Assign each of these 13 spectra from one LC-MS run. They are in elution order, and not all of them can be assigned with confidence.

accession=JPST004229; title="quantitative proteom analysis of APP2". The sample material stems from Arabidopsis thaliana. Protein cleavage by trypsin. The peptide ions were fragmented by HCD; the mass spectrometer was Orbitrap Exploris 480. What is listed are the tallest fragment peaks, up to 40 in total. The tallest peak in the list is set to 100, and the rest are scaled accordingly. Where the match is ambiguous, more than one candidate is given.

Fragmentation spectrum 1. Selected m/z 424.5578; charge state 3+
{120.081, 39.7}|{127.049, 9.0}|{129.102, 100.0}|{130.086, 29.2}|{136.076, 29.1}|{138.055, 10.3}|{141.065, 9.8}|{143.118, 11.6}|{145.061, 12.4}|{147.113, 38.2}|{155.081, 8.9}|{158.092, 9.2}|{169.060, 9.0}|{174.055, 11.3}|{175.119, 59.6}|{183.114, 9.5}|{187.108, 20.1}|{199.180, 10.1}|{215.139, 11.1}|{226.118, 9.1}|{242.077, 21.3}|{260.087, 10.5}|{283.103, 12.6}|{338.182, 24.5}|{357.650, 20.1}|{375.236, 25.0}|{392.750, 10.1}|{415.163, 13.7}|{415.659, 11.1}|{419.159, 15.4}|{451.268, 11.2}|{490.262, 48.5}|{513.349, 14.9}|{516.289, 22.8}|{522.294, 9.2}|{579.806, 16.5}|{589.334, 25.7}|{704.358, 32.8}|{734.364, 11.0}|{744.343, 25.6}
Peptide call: (ac)-ADSEADKPLRK
Estimated probability: 90%
Precursor mass error: -0.1 ppm
Identified fragments: 147.113 y1 +K, 513.349 y4 +PLR, 522.294 y9(2+), 579.806 y10(2+) +D, 129.102 y1-H2O, 130.086 y1-NH3

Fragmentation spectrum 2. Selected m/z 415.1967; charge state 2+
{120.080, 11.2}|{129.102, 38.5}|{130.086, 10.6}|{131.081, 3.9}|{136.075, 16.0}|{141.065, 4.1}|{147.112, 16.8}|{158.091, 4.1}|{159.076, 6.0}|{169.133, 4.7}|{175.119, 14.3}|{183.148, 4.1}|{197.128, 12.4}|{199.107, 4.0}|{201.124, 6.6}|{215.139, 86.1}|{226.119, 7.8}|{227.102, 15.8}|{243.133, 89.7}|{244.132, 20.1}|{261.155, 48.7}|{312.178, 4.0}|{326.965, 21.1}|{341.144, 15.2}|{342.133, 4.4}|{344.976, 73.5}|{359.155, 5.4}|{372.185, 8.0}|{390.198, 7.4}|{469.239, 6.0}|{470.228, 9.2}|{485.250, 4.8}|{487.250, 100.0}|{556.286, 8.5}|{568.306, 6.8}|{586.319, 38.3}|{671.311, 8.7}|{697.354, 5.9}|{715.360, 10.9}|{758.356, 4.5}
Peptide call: ASDAFYR
Estimated probability: 90%
Precursor mass error: +2.7 ppm | From protein: Hypersensitive-induced response protein 3 (HIR3, Q9SRH6)
Identified fragments: 175.119 y1 +R, 485.250 y3 +FY, 556.286 y4 +A, 671.311 y5 +D, 159.076 b2 +AS, 158.091 y1-NH3, 141.065 b2-H2O, 131.081 a2, 120.080 immonium F, 136.075 immonium Y

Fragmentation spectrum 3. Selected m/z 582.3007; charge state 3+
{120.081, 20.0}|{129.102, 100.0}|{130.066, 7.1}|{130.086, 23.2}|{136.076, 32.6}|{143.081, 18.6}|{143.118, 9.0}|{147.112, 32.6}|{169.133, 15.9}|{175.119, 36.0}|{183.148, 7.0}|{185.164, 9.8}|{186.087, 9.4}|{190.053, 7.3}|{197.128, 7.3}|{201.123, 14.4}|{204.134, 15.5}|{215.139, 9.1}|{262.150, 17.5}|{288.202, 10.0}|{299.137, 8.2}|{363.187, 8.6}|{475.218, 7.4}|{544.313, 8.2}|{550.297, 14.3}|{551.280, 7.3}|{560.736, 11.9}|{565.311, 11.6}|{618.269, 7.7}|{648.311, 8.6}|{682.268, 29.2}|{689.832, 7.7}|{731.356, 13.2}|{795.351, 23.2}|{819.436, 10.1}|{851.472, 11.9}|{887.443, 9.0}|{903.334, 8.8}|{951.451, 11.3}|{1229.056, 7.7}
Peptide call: AAQAKPVQGVLGM(ox)DSEK
Estimated probability: 90%
Precursor mass error: -1.3 ppm
Identified fragments: 147.112 y1 +K, 363.187 y3 +SE, 682.268 y6 +GM(ox)D, 795.351 y7 +L, 951.451 y9 +GV, 143.081 b2 +AA, 851.472 b9, 129.102 y1-H2O, 130.086 y1-NH3, 130.066 y2-NH3(2+), 618.269 y6-CH4SO, 731.356 y7-CH4SO, 887.443 y9-CH4SO, 550.297 b6-NH3

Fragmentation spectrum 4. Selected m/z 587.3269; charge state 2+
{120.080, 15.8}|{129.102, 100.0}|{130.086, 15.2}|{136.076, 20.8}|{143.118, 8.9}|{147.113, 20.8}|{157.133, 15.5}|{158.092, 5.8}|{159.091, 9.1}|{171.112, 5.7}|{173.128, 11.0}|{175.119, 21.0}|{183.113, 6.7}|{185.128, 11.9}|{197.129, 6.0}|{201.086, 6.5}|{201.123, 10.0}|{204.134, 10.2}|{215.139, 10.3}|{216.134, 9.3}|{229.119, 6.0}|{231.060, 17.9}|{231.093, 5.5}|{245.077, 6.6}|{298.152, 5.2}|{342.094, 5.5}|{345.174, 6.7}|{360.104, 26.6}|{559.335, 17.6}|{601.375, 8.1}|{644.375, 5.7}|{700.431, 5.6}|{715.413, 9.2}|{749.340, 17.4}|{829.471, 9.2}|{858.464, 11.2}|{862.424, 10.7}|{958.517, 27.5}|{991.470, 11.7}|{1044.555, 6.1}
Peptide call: SKEEVIEIAR
Estimated probability: 99%
Precursor mass error: -0.7 ppm
Identified fragments: 175.119 y1 +R, 601.375 y5, 700.431 y6 +V, 829.471 y7 +E, 958.517 y8 +E, 216.134 b2 +SK, 345.174 b3 +E, 158.092 y1-NH3

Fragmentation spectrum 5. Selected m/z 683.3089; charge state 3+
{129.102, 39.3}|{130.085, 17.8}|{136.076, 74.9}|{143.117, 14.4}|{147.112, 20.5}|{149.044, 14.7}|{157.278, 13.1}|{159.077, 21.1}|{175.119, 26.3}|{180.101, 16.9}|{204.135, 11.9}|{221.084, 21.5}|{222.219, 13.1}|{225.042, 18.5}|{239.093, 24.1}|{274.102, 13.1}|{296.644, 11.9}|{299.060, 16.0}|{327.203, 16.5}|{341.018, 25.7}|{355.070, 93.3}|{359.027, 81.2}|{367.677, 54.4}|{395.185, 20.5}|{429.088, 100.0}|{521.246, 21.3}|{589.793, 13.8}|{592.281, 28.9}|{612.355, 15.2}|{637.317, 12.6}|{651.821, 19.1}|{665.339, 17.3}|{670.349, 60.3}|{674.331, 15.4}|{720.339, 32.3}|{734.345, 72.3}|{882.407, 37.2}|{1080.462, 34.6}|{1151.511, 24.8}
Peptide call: RSYNAQSASDAYPM(ox)DISR
Estimated probability: 90%
Precursor mass error: -0.8 ppm
Identified fragments: 175.119 y1 +R, 734.345 y6, 367.677 y6(2+), 521.246 b4, 592.281 b5 +A, 296.644 b5(2+), 720.339 b6 +Q, 1080.462 b10, 1151.511 b11 +A, 670.349 y6-CH4SO, 395.185 b7-H2O(2+), 274.102 int ASD, 136.076 immonium Y

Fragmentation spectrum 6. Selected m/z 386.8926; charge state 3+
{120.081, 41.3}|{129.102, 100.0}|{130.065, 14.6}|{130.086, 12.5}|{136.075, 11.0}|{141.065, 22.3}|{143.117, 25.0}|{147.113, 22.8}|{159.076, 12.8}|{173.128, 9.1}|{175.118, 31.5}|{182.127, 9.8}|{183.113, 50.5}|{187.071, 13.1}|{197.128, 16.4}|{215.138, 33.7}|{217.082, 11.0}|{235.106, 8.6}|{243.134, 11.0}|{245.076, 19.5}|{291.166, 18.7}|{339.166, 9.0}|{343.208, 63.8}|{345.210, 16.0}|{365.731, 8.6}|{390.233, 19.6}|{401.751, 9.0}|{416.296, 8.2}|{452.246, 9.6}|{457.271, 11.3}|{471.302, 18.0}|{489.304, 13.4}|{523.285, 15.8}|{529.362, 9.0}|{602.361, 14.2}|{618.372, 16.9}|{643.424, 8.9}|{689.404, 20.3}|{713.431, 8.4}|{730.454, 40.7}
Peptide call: QVEIAFKPAR
Estimated probability: 99%
Precursor mass error: +0.2 ppm
Identified fragments: 175.118 y1 +R, 343.208 y3 +PA, 471.302 y4 +K, 618.372 y5 +F, 689.404 y6 +A, 345.210 y6(2+), 401.751 y7(2+) +I, 457.271 y8-H2O(2+), 339.166 b3-H2O, 452.246 b4-H2O, 523.285 b5-H2O, 120.081 immonium F

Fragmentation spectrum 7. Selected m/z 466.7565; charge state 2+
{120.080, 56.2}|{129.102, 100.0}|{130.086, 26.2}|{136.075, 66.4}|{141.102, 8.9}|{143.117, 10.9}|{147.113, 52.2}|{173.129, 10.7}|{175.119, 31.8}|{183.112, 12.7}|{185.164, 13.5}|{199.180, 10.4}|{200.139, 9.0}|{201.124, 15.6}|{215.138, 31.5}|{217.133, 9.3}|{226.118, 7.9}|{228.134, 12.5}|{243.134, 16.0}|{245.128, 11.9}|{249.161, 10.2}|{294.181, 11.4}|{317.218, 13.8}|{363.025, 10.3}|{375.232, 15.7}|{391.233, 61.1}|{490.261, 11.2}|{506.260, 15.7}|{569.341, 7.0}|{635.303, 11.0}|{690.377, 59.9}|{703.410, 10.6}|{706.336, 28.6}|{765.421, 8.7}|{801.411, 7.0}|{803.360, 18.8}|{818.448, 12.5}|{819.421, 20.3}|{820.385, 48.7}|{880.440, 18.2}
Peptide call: LESLDLSR
Estimated probability: 99%
Precursor mass error: +1.1 ppm
Identified fragments: 175.119 y1 +R, 375.232 y3 +LS, 490.261 y4 +D, 690.377 y6 +SL, 819.421 y7 +E, 243.134 b2 +LE, 801.411 y7-H2O, 215.138 a2

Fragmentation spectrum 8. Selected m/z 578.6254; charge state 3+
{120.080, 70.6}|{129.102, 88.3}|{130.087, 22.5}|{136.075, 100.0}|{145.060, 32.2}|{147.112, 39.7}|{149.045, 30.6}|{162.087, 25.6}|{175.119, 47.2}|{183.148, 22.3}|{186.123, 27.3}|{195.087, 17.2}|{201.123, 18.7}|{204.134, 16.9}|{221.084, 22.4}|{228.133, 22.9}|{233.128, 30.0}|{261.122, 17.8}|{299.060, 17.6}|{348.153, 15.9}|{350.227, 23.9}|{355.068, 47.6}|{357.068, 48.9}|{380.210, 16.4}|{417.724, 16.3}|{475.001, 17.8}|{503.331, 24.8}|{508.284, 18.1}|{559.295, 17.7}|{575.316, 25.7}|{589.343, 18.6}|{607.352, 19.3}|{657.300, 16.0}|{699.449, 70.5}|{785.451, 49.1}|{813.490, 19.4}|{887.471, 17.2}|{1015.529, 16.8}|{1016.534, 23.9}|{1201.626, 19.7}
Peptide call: SGQPYSVQTNIFAHGK
Estimated probability: 90%
Precursor mass error: +0.6 ppm
Identified fragments: 147.112 y1 +K, 204.134 y2 +G, 559.295 y5 +FAH, 887.471 y8 +TNI, 1015.529 y9 +Q, 1201.626 y11 +SV, 145.060 b2 +SG, 129.102 y1-H2O, 130.087 y1-NH3, 186.123 y2-H2O, 348.153 int PYS, 120.080 immonium F, 136.075 immonium Y

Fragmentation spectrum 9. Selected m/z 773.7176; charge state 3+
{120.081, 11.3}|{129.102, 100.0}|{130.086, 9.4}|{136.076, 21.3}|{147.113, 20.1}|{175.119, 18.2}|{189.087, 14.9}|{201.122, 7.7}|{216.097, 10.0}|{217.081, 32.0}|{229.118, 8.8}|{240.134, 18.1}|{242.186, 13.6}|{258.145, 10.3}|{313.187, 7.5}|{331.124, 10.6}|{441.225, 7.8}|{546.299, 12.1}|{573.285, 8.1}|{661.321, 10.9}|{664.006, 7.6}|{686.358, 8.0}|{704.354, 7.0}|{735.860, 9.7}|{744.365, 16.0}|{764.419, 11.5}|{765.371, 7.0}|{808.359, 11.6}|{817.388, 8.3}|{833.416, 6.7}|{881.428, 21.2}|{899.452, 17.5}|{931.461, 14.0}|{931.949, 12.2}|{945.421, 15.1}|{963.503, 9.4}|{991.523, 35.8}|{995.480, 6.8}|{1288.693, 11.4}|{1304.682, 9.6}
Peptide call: SELKDLYINQAVHM(ox)DISGNR
Estimated probability: 99%
Precursor mass error: -0.7 ppm
Identified fragments: 175.119 y1 +R, 546.299 y5, 661.321 y6 +D, 808.359 y7 +M(ox), 945.421 y8 +H, 735.860 y13(2+), 817.388 y14(2+) +Y, 931.461 y16(2+) +DL, 995.480 y17(2+) +K, 217.081 b2 +SE, 573.285 b5 +LKD, 744.365 y7-CH4SO, 189.087 a2, 240.134 int ISG-H2O, 258.145 int ISG, 136.076 immonium Y

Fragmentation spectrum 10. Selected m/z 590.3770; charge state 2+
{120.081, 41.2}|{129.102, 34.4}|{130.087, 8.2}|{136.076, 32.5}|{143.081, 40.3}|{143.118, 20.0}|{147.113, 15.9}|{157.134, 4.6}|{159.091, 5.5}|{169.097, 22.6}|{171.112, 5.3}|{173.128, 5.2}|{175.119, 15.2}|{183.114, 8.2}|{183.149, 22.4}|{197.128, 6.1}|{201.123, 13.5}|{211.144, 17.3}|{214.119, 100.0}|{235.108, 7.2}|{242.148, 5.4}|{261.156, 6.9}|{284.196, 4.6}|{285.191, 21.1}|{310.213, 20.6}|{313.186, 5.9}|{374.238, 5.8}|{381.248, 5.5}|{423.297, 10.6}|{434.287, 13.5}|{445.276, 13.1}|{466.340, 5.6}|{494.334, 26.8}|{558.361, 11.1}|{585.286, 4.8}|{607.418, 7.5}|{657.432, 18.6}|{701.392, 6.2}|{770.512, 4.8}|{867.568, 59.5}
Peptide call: AAAVPIVIAINK
Estimated probability: 99%
Precursor mass error: +0.6 ppm
Identified fragments: 147.113 y1 +K, 261.156 y2 +N, 374.238 y3 +I, 445.276 y4 +A, 558.361 y5 +I, 657.432 y6 +V, 770.512 y7 +I, 867.568 y8 +P, 434.287 y8(2+), 143.081 b2 +AA, 214.119 b3 +A, 313.186 b4 +V, 129.102 y1-H2O, 130.087 y1-NH3, 285.191 a4, 143.118 int AV-CO, 171.112 int AV, 183.149 int PI-CO, 197.128 int VP, 211.144 int PI, 242.148 int AAV, 284.196 int VIA, 310.213 int VPI, 381.248 int AVPI, 423.297 int PIVI, 494.334 int PIVIA, 607.418 int PIVIAI

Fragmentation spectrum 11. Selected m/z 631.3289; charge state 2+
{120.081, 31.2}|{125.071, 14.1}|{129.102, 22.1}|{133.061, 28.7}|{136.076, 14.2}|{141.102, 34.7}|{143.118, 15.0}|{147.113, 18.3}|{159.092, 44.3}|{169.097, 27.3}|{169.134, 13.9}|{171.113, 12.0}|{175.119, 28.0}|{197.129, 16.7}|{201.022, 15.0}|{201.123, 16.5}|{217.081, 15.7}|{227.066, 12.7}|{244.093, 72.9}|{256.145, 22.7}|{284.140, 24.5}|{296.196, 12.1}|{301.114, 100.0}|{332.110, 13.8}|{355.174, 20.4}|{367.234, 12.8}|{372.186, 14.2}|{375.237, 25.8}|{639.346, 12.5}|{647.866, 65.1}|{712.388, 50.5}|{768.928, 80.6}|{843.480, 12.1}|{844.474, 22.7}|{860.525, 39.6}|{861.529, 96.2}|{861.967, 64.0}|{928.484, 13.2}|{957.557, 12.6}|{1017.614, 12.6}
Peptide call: TDDELLSVLEK
Estimated probability: 90%
Precursor mass error: -1.3 ppm
Identified fragments: 147.113 y1 +K, 217.081 b2 +TD, 332.110 b3 +D, 129.102 y1-H2O

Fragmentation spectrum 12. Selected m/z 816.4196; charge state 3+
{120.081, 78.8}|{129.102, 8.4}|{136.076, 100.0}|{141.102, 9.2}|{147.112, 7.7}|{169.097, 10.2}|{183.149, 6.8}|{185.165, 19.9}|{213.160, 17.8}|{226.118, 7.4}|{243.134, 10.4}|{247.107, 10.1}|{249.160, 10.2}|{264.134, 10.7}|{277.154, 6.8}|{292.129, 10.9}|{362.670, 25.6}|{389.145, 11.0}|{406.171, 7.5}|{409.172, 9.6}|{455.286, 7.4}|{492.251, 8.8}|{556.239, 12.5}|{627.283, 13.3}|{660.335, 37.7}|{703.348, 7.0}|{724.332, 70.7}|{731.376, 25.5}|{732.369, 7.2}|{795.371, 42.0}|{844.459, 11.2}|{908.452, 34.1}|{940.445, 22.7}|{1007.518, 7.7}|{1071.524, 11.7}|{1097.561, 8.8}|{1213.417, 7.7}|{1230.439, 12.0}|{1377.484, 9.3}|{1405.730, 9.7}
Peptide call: IVLELPAGM(ox)LDDDKGDFVGTAVR
Estimated probability: 60%
Not ruled out: something else (prob. 40%)
Identified fragments: 940.445 y18(2+), 213.160 b2 +IV, 455.286 b4 +LE, 908.452 y18-CH4SO(2+), 185.165 a2, 120.081 immonium F

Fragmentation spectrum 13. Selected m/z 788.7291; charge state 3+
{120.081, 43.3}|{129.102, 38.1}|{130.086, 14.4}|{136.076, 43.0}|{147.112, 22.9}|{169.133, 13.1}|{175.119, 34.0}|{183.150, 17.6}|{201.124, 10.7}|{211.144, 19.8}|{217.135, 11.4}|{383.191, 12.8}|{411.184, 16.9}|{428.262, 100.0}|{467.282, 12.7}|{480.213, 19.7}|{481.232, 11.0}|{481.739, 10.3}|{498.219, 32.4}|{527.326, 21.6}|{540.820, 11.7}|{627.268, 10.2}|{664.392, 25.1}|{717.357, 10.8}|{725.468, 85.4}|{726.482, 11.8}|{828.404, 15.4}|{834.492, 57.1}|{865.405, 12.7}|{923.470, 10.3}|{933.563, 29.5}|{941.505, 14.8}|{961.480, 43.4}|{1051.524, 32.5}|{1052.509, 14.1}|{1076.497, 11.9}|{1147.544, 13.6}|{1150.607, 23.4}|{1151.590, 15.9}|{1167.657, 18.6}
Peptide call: QKEEELALLYADPFDVEAQR
Estimated probability: 90%
Precursor mass error: +0.4 ppm
Identified fragments: 175.119 y1 +R, 717.357 y6, 961.480 y8 +PF, 481.232 y8(2+), 1076.497 y9 +D, 1147.544 y10 +A, 828.404 b7, 941.505 b8 +L, 120.081 b2-H2O(2+), 498.219 b4-NH3, 627.268 b5-NH3, 923.470 b8-H2O, 136.076 immonium Y